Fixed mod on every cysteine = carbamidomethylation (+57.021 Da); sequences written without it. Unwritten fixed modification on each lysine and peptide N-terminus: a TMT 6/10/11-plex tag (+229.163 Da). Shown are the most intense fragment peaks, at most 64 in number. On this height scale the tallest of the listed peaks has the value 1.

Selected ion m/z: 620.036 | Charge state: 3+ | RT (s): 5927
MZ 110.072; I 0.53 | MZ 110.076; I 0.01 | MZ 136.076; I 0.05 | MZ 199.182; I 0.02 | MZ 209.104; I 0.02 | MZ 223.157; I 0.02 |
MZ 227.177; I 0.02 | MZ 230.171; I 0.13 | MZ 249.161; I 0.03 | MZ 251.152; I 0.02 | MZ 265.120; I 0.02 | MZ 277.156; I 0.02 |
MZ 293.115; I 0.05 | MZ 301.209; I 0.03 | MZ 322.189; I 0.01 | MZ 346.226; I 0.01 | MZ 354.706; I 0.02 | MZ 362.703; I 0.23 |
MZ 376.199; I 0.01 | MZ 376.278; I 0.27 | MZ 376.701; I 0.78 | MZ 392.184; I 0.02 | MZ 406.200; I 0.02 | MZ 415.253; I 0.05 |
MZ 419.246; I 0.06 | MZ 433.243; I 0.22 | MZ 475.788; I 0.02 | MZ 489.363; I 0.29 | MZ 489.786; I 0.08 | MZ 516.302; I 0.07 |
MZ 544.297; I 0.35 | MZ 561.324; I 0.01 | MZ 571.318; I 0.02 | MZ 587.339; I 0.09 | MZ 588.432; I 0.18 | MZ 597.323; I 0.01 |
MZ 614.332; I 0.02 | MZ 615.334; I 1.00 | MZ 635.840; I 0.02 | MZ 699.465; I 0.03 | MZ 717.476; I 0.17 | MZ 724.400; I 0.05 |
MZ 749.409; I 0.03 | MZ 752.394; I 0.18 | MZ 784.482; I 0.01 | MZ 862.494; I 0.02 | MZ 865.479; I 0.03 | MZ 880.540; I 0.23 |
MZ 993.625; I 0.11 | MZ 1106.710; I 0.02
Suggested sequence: ANEAHLLYEVLK
ID confidence: near certain, 99%
Modifications: only the fixed ones
Chemical formula: C80[13C]8H142N18[15N]2O23
Calculated mass: 1857.0766 Da
Intensity explained: 92%
Bonds covered: 11 of 11
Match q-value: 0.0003
Organism: Desulfitobacterium hafniense
Measured neutral mass: 1857.086 Da
Residues the ladder does not order: none
Assignments:
615.334  b4
376.701  b5^2
110.072  immonium H
544.297  b3
489.363  y2
376.278  y1
880.540  y5
433.243  b6^2
588.432  y3
752.394  b5
717.476  y4
230.171  whole tag
993.625  y6
587.339  a4
489.786  b7^2
516.302  a3
724.400  a5
415.253  b2
293.115  internal YE
136.076  immonium Y
699.465  y4-H2O
301.209  b1
865.479  b6
249.161  internal LY-CO
635.840  b9^2
1106.710  y7
277.156  internal LY
265.120  internal YE-CO
406.200  internal LYE
209.104  internal AH
251.152  internal HL
571.318  b8^2
199.182  internal LL-CO
392.184  internal YEV
223.157  internal HL-CO
227.177  internal LL
322.189  internal AHL
597.323  b4-H2O

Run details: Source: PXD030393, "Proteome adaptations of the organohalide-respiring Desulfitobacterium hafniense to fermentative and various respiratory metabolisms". The sample analysed here came from Desulfitobacterium hafniense DCB-2. Recorded for this sample: strain: DCB-2; material: cells; extract: OFF-Gel peptide fraction; fraction: 05. The proteins were cleaved with trypsin. Acquisition details: instrument Orbitrap Fusion Lumos, fragmentation HCD.